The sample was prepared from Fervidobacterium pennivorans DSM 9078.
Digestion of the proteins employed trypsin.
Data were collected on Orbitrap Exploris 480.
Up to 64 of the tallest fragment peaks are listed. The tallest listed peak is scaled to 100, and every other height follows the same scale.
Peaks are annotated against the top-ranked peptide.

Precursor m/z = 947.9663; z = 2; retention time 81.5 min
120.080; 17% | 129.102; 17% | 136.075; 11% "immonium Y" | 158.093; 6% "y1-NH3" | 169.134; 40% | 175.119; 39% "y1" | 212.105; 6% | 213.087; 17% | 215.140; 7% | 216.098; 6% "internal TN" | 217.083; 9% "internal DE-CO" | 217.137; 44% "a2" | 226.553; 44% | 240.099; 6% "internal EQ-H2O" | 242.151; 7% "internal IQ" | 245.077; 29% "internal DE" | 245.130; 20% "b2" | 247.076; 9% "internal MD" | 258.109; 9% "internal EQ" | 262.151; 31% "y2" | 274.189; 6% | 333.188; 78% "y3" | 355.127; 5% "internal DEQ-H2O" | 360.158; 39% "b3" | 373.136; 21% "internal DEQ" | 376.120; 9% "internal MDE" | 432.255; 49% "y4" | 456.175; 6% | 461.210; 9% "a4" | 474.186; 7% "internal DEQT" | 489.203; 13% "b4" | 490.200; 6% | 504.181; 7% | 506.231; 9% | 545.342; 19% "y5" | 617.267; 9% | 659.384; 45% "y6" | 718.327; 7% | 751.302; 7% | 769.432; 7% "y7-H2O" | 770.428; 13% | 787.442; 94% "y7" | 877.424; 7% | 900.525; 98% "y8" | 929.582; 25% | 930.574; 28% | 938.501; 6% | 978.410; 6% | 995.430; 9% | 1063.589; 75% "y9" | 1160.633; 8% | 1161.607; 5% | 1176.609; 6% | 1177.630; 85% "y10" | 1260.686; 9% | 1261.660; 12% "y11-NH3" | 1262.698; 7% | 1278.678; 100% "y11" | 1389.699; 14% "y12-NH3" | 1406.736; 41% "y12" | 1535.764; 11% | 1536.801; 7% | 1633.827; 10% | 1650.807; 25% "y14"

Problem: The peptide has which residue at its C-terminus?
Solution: Arginine, R.

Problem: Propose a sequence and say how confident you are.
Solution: LMDEQTNYIQNLVASR - secure

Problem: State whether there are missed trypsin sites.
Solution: No missed cleavages.

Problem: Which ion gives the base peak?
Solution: The annotation at m/z 1278.678 is y11, which stands for the last 11 residues (TNYIQNLVASR), charge 1+.